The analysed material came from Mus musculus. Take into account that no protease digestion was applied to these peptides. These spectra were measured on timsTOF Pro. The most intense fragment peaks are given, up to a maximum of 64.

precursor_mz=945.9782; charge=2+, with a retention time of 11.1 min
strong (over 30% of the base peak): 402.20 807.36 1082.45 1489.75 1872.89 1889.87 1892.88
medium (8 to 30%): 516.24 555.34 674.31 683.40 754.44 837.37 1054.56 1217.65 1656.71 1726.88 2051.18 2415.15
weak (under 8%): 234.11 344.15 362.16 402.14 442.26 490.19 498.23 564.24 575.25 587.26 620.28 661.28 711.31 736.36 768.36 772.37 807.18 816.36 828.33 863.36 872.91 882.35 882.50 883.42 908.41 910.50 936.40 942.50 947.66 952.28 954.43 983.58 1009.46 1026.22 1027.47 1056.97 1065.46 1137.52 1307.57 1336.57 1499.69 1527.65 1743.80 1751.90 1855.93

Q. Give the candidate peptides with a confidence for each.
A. VDKVIQAQTAYSANPASQ, probability 99%

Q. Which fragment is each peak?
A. 234.11 = y2, 402.20 = y4, 516.24 = y5, 674.31 = y7, 837.37 = y8, 908.41 = y9, 1009.46 = y10, 1137.52 = y11, 442.26 = b4, 555.34 = b5, 683.40 = b6, 754.44 = b7, 882.50 = b8, 1054.56 = b10, 1217.65 = b11, 1489.75 = b14, 498.23 = y5-H2O, 736.36 = b14-H2O^2+, 1726.88 = b17-H2O

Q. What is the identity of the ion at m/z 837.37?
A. m/z 837.37 corresponds to y8, i.e. the last 8 residues (YSANPASQ), charge 1+.